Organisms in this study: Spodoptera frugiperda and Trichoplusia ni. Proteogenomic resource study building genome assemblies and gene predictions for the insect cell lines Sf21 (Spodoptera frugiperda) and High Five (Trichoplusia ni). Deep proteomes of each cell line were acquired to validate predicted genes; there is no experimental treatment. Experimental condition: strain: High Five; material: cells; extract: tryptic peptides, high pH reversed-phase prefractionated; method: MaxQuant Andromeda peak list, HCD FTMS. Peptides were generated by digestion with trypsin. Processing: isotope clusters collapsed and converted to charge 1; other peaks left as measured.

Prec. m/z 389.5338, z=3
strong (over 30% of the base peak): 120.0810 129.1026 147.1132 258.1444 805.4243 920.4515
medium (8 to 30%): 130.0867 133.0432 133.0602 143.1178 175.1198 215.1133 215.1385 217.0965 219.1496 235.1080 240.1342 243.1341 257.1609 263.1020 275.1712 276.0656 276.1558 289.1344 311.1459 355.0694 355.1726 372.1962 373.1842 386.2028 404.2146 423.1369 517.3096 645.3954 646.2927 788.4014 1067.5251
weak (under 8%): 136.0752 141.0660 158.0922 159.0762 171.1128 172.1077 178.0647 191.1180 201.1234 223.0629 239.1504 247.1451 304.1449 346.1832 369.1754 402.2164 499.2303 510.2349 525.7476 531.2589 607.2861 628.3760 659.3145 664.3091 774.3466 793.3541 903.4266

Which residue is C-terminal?
K, that is, lysine.

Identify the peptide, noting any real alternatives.
VFDC(+57.02)KLEQK
Reliability: 0.99

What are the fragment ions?
147.1132 → y1
275.1712 → y2
404.2146 → y3
645.3954 → y5
805.4243 → y6
920.4515 → y7
1067.5251 → y8
247.1451 → b2
129.1026 → y1-H2O
130.0867 → y1-NH3
257.1609 → y2-H2O
258.1444 → y2-NH3
386.2028 → y3-H2O
788.4014 → y6-NH3
903.4266 → y7-NH3
525.7476 → y8-NH3²⁺
219.1496 → a2
215.1385 → int. LE-CO
235.1080 → int. FD-CO
243.1341 → int. LE
263.1020 → int. FD
276.0656 → int. DC(+57.02)
289.1344 → int. C(+57.02)K
402.2164 → int. C(+57.02)KL
423.1369 → int. FDC(+57.02)
531.2589 → int. C(+57.02)KLE
120.0810 → imm F
133.0432 → imm C(cam)

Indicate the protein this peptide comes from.
Calreticulin (LOC113502294, A0A7E5WGW4, Trichoplusia ni), residues 112 to 120.

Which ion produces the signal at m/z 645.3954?
Identity of m/z 645.3954: y5 - the last 5 residues (KLEQK), charge 1+.

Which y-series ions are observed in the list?
y1, y2, y3, y5, y6, y7 and y8.